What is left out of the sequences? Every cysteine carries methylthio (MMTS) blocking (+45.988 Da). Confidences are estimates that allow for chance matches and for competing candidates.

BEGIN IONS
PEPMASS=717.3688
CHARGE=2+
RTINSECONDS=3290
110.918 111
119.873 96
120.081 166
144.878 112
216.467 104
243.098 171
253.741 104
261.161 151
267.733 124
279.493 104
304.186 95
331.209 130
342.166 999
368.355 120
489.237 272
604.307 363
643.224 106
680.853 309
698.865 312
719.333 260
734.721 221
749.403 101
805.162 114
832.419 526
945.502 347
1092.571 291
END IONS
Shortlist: {"[Formyl]-DVVFLIDGSEGVR": "strong"}
Modified residues: formylation on the N-terminus; Molecular formula: C63H100N16O22; Calculated monoisotopic mass: 1432.7198 Da; Precursor mass error: +2.3 ppm; Intensity explained: 63%; From protein: Collagen alpha-3(VI) chain (Col6a3, E9PWQ3); Taxon: Mus musculus; Stretches of unproven order: D1-V2, G8-E10, G11-R13
Matched peaks:
120.081,imm. F
243.098,b2
261.161,int(FL)
331.209,y3
342.166,b3
489.237,b4
604.307,y6
719.333,y7
832.419,y8
945.502,y9
1092.571,y10

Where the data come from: Sample organism: Mus musculus. Recorded for this sample: strain: C57BL/6; material: pancreas; health: normal; extract: extracellular matrix proteins. Proteolysis was carried out with trypsin. The spectra were recorded on Q Exactive HF-X.